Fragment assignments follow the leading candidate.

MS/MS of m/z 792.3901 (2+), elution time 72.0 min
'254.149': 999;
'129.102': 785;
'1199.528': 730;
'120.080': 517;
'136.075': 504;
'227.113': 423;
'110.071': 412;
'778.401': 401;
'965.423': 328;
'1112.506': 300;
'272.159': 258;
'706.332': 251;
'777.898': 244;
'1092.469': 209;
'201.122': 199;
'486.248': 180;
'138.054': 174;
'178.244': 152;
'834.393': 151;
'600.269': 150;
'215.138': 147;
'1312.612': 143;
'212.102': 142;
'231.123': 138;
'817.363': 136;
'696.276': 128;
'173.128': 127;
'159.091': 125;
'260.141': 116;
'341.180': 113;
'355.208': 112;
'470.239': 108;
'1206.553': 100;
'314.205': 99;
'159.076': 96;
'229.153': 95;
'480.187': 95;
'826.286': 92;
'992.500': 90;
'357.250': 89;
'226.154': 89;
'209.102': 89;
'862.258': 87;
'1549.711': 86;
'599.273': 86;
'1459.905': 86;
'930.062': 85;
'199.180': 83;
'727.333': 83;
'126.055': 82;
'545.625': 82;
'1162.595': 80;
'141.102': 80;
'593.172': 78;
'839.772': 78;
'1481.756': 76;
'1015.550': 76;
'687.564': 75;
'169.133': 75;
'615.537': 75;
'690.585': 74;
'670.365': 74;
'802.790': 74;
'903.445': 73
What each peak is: 227.113 y2, 355.208 y3, 486.248 y4, 706.332 y6, 834.393 y7, 965.423 y8, 1112.506 y9, 1199.528 y10, 600.269 y10++, 1312.612 y11, 159.076 b2, 272.159 b3, 209.102 y2-H2O, 817.363 y7-NH3, 254.149 b3-H2O, 173.128 internal-SL-CO, 201.122 internal-SL, 260.141 internal-MK, 314.205 internal-SLL, 480.187 internal-MQGY, 110.071 immonium H, 120.080 immonium F, 136.075 immonium Y
Peptide candidates:
1. ASLLSFMQGYMKHA (confidence 0.99)
Theoretical neutral mass: 1582.7636 Da | Precursor mass error: +1.3 ppm | Intensity explained: 55% | From protein: Apolipoprotein C-III (APOC3, P02656) | Position in protein: 26-39 | Measured neutral mass: 1582.766 Da

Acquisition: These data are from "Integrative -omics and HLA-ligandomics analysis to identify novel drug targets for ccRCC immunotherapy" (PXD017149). The sample derives from Homo sapiens. Experimental condition: material: tumor tissue; clinical group: clear cell renal cell carcinoma; extract: HLA class II peptides (Tü39 and L243 immunoprecipitation). Enzyme field: none; sample not digested. The mass spectrometer used was LTQ Orbitrap, with HCD as the fragmentation method.